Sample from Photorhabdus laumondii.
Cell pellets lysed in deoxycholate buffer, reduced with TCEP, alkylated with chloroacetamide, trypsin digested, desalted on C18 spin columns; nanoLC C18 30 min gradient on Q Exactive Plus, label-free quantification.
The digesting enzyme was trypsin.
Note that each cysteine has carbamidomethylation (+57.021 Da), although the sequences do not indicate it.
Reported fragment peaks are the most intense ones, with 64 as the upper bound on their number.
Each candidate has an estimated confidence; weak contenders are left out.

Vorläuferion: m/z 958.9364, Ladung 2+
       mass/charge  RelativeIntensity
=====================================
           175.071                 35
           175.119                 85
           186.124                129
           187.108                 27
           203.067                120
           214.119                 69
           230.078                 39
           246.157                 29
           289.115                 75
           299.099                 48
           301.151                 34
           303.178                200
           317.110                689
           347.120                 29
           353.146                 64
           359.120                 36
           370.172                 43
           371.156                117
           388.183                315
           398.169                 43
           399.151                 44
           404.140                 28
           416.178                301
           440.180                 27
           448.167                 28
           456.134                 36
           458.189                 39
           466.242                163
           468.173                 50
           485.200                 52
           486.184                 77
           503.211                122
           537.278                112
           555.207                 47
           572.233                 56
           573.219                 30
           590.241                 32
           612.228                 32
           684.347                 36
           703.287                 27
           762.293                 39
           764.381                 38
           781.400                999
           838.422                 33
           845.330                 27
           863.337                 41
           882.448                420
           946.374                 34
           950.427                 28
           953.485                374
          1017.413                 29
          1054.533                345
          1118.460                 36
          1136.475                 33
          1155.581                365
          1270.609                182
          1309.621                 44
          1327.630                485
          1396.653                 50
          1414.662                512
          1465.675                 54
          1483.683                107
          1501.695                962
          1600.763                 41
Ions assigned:
- y_1 +R, 175.119
- y_2 +A, 246.157
- y_3 +G, 303.178
- y_4 +Y, 466.242
- y_5 +A, 537.278
- y_6 +F, 684.347
- y_7 +P, 781.400
- y_8 +T, 882.448
- y_9 +A, 953.485
- y_10 +T, 1054.533
- y_11 +T, 1155.581
- y_12 +D, 1270.609
- y_13 +G, 1327.630
- y_14 +S, 1414.662
- y_15 +S, 1501.695
- y_16 +V, 1600.763
- b_2 +SD, 203.067
- b_3 +N, 317.110
- b_4 +V, 416.178
- b_5 +S, 503.211
- b_6 +S, 590.241
- b_8 +GD, 762.293
- b_9 +T, 863.337
- b_12 +TAT, 1136.475
- y_7-17, 764.381
- y_13-18, 1309.621
- y_14-18, 1396.653
- y_15-18, 1483.683
- b_3-18, 299.099
- b_4-18, 398.169
- b_4-17, 399.151
- b_5-18, 485.200
- b_5-17, 486.184
- b_6-18, 572.233
- b_6-17, 573.219
- b_9-18, 845.330
- b_10-18, 946.374
- b_11-18, 1017.413
- b_12-18, 1118.460
- a_2, 175.071
- a_3, 289.115
- a_4, 388.183
- precursor-17(2+), 950.427
- internal NV-28, 186.124
- internal VS, 187.108
- internal NV, 214.119
- internal DN, 230.078
- internal NVS, 301.151
- internal SSGD, 347.120
ID: SDNVSSGDTTATPFAYGAR (0.99)
Precursor mass error: +1.8 ppm
Intensity explained: 93%
Species: Photorhabdus laumondii
Measured neutral mass: 1915.858 Da
Residues whose order the peaks leave open: S1-D2